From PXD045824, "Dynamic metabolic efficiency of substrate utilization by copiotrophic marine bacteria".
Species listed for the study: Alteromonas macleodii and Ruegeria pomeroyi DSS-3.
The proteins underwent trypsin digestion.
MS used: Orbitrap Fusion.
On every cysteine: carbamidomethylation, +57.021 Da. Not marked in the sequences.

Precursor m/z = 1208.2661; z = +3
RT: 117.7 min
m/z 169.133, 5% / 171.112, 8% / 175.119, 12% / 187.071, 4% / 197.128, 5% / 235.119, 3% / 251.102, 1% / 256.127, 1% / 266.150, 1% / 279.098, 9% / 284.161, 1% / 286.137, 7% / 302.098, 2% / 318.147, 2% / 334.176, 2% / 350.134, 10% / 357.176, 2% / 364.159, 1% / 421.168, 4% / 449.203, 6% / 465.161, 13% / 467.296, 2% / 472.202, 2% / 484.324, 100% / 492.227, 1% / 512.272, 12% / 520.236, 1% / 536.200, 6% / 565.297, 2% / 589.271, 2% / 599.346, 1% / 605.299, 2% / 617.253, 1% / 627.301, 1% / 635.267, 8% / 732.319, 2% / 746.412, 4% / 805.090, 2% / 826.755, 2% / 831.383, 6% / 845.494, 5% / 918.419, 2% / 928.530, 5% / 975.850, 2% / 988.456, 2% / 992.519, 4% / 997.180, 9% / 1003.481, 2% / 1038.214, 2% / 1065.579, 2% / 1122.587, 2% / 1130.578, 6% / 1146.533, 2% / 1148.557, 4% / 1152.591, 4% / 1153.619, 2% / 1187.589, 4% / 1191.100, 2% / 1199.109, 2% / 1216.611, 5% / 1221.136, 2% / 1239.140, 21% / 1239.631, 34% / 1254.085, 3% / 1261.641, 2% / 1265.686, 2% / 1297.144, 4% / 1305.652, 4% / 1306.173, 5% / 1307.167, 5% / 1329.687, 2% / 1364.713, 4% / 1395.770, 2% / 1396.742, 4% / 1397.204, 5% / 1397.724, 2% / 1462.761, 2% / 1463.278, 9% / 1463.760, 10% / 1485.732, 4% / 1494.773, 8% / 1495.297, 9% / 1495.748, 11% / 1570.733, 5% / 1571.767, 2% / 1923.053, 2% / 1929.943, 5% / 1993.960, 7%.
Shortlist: {"VAYDADPVSLDPHEQLSGGTLQLSHM(+15.99)VFDPLVR": "99%"}
Modified residues: oxidation on M26; Elemental formula: C160H248N42O52S; Monoisotopic mass: 3621.7773 Da; Explained intensity: 64%; Backbone bonds with an ion: 18 of 32; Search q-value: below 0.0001; From protein: Oligopeptide/dipeptide ABC transporter, periplasmic substrate-binding protein (SPO3774, Q5LLZ1); Species: Ruegeria pomeroyi
Peaks accounted for: 484.324 = y4, 1239.631 = y22 2+ iso1, 1239.140 = y22 2+, 465.161 = internal-YDAD, 175.119 = y1, 512.272 = internal-PVSLD, 350.134 = internal-AYD, 279.098 = internal-YD, 1494.773 = y27 2+, 635.267 = b6, 171.112 = b2, 449.203 = b4, 831.383 = b8, 1216.611 = y10, 169.133 = internal-PV-CO, 845.494 = y7, 928.530 = y8-CH4SO, 197.128 = internal-PV, 187.071 = internal-DA, 746.412 = y6, 992.519 = y8, 421.168 = internal-AYDA, 235.119 = internal-PH, 1146.533 = b11, 565.297 = y9 2+, 1065.579 = y9-CH4SO, 302.098 = internal-DAD, 1462.761 = y27-CH4SO 2+, 1329.687 = y11, 605.299 = internal-PHEQL, 732.319 = b7, 334.176 = b3, 918.419 = b9, 467.296 = y4-NH3, 284.161 = internal-PVS, 617.253 = b6-H2O, 599.346 = y5, 520.236 = b5, 251.102 = internal-YD-CO, 266.150 = internal-PVS-H2O, 364.159 = internal-PHE